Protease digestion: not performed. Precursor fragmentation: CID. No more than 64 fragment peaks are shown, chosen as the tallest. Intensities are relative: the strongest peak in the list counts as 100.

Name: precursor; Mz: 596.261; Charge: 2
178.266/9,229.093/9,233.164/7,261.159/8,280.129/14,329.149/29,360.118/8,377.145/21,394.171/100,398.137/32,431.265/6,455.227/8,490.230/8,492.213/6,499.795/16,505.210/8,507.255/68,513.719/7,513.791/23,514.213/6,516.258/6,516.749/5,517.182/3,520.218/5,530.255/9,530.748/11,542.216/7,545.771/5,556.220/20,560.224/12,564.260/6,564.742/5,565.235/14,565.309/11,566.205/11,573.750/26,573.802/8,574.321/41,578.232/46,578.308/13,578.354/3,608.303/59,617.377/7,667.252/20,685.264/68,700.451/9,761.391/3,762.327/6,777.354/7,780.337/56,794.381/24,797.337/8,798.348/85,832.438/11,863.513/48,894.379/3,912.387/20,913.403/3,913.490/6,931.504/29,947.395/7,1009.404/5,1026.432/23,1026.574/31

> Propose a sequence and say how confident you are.
SYM(ox)WTINNF
Confidence: 99%
Other candidates: none

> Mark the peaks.
int(NN) 229.093, y2 280.129, y3-NH3 377.145, y3 394.171, b3 398.137, y4-NH3 490.230, y4 507.255, b4-CH4SO 520.218, precursor-CH4SO 2+ 564.260, b4-H2O 566.205, y5 608.303, b5-H2O 667.252, b5 685.264, y6-NH3 777.354, b6-H2O 780.337, y6 794.381, b6 798.348, b7-H2O 894.379, b7 912.387, b8-NH3 1009.404, b8 1026.432

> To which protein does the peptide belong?
Speckle-type POZ protein-like (SPOPL, Q6IQ16), residues 33 to 41 (not unique: other genes encoding it, 1).